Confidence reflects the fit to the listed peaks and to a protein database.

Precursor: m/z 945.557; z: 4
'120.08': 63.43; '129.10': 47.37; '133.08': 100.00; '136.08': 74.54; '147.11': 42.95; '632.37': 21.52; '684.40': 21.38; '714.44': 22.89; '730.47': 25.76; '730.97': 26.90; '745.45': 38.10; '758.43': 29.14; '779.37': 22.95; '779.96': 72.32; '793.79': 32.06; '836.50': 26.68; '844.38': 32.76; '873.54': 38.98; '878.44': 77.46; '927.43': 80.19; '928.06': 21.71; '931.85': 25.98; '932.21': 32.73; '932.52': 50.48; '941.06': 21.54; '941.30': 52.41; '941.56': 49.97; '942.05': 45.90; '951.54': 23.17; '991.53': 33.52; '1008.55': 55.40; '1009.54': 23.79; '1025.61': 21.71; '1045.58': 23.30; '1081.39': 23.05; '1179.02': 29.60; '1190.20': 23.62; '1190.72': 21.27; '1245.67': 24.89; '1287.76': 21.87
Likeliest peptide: KAVRVLLNKKTAHSFEQVLTDITEAIKLETGVVK
How sure: 0.90
Mods: none | Molecular formula: C170H292N46O50 | Matched intensity: 35% | Backbone bonds with an ion: 10 of 33 | Protein: Neuronal migration protein doublecortin (DCX, O43602) | Position in protein: 193-226 | Protein's organism: Homo sapiens | Order not shown by the fragments: K1-H13, S14-V18, L19-T20, T23-A25, E29-V33
Peak identities: 147.11: y1, 632.37: y6, 745.45: y7, 873.54: y8, 1287.76: y12, 758.43: y14 2+, 730.47: b13 2+, 1025.61: b18 2+, 1190.20: b21 2+, 793.79: b21 3+, 931.85: b25 3+, 129.10: y1-H2O, 941.06: parent-H2O 4+, 941.30: parent-NH3 4+, 120.08: imm. F, 730.97: b13 2+ M+1

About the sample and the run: Species: Homo sapiens. The proteins had been digested by trypsin. Fragmentation = HCD.